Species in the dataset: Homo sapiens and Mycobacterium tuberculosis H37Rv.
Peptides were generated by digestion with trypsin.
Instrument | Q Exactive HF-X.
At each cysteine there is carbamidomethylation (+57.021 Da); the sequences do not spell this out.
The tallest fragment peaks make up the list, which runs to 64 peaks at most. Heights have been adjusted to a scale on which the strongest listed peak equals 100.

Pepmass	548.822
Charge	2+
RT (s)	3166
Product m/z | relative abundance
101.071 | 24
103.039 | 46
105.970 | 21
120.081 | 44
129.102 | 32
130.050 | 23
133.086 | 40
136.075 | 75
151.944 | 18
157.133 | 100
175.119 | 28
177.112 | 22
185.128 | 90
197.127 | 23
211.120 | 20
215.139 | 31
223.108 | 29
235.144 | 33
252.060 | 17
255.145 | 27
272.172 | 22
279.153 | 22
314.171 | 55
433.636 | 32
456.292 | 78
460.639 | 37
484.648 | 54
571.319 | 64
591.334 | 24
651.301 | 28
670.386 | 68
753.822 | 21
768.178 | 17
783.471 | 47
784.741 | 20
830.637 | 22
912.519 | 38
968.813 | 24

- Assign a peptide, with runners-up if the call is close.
  #1 ALEIVDALPR: high

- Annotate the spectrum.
  157.133 is a2, 175.119 is y1, 185.128 is b2, 255.145 is y2-NH3, 272.172 is y2, 314.171 is b3, 456.292 is y4, 571.319 is y5, 670.386 is y6, 783.471 is y7, 912.519 is y8

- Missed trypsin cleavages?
  No, none.

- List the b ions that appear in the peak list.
  b2 and b3.

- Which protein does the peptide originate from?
  Probable fatty-acid-CoA ligase FadD5 (Fatty-acid-CoA synthetase) (Fatty-acid-CoA synthase) (fadD5, O07411, Mycobacterium tuberculosis), residues 505 to 514.

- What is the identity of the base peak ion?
  The peak at m/z 157.133 is a2: the first 2 residues (AL), charge 1+, minus CO.